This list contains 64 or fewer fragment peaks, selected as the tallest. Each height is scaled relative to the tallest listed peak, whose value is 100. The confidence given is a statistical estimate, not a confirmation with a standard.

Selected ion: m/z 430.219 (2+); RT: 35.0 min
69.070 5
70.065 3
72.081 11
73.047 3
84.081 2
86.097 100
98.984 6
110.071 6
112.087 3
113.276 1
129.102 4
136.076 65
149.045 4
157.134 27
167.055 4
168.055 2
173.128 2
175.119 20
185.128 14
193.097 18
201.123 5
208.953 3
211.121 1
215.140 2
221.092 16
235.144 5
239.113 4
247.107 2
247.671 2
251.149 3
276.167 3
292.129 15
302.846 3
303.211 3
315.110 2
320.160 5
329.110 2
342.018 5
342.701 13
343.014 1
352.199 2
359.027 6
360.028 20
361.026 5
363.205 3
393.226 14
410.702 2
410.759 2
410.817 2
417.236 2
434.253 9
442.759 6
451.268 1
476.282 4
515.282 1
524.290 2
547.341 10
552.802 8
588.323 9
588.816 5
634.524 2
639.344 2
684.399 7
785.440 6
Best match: YGYSITR
Confidence in the match: moderate, 80%
Next best: another sequence or form (very low, 20%)
Neutral mass: 858.423 Da
Fragment ions: 86.097 [immonium L/I], 112.087 [immonium R-NH3], 136.076 [immonium Y], 173.128 [int SI-CO], 175.119 [y1+], 193.097 [a2+], 201.123 [int SI], 215.140 [int IT], 221.092 [b2+], 276.167 [y2+], 476.282 [y4+], 639.344 [y5+]

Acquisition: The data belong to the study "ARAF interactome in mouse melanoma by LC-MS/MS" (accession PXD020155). Organism: Mus musculus. Experimental condition: strain: NRAS-mutated mouse melanoma cells; material: cultured melanoma cells; medium: HAM F-12 with 10% fetal bovine serum; extract: anti-ARAF immunoprecipitation, on-bead tryptic digest. The protease used was trypsin. Precursors were fragmented using HCD; instrument: Q Exactive HF-X.